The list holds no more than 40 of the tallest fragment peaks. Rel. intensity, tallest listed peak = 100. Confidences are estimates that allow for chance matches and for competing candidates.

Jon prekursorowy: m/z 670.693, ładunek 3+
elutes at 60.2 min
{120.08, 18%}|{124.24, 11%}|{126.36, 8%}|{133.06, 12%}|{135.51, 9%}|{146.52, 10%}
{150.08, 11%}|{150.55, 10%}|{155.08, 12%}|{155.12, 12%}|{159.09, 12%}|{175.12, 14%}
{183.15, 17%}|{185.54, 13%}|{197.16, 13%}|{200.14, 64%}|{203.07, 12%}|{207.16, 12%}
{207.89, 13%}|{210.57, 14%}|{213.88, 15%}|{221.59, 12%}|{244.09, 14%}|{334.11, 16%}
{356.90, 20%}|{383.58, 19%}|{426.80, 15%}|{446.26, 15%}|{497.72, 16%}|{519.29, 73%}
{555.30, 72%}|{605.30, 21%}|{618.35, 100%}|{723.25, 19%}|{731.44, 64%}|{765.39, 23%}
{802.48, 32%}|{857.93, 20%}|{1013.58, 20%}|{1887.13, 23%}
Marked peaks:
  175.12 y1
  200.14 a2
  203.07 internal SD
  244.09 internal DQ
  519.29 y5
  618.35 y6
  731.44 y7
  765.39 b7
  802.48 y8
Match: NILAHSEISDQALVSSVAR - strong
Mods: none | Formula: C85H144N26O30 | Calculated monoisotopic mass: 2009.0542 Da | Matched intensity: 44% | Backbone bonds with an ion: 6 of 18 | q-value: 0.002 | From protein: CrtU (crtU, G3G009) | Location: 433-451 | Order not fixed by the main ion series: N1-E7, I8-Q11, S15-A18

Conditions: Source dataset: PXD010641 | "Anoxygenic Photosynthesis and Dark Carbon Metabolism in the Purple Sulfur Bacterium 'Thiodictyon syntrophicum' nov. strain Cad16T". The biological material was derived from Candidatus Thiodictyon syntrophicum str. Cad16. Cell pellets lysed in sodium deoxycholate, sonicated, digested with iST kit; nanoLC C18 column, Q Exactive DDA, label-free quantification with MaxQuant. Proteolysis was carried out with trypsin. Measured on Q Exactive (HCD).